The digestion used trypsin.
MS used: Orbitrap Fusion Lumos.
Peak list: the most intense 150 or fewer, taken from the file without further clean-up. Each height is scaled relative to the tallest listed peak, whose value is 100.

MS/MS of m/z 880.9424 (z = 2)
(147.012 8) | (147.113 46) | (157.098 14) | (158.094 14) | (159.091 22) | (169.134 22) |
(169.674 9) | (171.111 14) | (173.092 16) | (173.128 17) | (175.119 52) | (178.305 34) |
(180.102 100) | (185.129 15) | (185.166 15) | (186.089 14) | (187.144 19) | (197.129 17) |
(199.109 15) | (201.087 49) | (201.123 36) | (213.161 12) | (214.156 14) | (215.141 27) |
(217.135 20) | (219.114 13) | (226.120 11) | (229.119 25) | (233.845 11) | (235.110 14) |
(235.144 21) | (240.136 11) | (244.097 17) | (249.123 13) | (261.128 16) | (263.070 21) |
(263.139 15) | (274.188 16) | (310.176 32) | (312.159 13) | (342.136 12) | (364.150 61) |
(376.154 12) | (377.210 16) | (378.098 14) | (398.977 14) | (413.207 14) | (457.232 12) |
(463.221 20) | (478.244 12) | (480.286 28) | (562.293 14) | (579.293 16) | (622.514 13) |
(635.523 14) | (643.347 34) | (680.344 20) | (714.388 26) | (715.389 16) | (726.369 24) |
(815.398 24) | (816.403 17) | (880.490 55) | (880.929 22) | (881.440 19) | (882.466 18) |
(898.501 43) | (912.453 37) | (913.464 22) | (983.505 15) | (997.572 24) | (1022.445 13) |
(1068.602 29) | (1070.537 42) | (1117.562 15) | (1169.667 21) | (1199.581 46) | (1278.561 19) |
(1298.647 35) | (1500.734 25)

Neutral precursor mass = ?
Subtract 1.00728 from the m/z and multiply the result by 2: 1759.870 Da.

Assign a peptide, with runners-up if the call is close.
AEYVVESTGVFTTTEK
Confidence: 90%

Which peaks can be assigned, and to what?
147.11 (y1), 173.09 (a2), 201.09 (b2), 364.15 (b3), 463.22 (b4), 562.29 (b5), 579.29 (y5), 726.37 (y6), 880.93 (parent^2), 983.51 (y9), 1070.54 (y10), 1199.58 (y11), 1298.65 (y12)